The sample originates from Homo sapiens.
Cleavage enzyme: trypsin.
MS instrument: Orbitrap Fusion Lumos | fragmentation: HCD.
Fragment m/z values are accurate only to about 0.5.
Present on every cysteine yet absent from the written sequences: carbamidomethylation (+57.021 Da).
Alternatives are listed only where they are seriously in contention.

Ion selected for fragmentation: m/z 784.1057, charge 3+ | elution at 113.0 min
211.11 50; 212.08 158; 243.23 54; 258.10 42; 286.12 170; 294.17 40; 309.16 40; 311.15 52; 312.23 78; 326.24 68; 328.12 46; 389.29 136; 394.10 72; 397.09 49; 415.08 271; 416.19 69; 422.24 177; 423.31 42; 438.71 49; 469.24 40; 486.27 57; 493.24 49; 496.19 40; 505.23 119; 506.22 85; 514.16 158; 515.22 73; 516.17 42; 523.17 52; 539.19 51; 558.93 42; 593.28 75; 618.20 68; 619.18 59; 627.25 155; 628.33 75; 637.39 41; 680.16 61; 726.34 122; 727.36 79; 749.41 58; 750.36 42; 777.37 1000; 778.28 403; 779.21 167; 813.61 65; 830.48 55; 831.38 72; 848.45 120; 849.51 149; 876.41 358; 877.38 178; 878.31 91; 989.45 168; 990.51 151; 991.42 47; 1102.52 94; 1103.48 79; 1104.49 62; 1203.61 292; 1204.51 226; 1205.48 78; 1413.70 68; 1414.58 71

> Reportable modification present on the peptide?
Modifications to report: none.

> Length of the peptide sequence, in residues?
Number of residues: 22.

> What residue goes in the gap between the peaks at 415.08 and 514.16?
The residue mass of valine (V) is 99.07, which matches the gap of 99.08.

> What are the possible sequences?
DGLEVIVPNPITILVPSTGYPR, probability 99%

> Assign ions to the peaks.
258.10 a3, 286.12 b3, 389.29 y7²⁺, 397.09 b4-H2O, 415.08 b4, 416.19 b4 isotope, 438.71 y8²⁺, 496.19 b5-H2O, 514.16 b5, 515.22 b5 isotope, 593.28 y5, 627.25 b6, 628.33 b6 isotope, 680.16 y6, 726.34 b7, 777.37 y7, 778.28 y7 isotope, 876.41 y8, 877.38 y8 isotope, 989.45 y9, 1102.52 y10, 1103.48 y10 isotope, 1203.61 y11, 1204.51 y11 isotope, 1413.70 y13, 1414.58 y13 isotope

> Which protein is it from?
Titin (TTN, Q8WZ42), residues 14329 to 14350.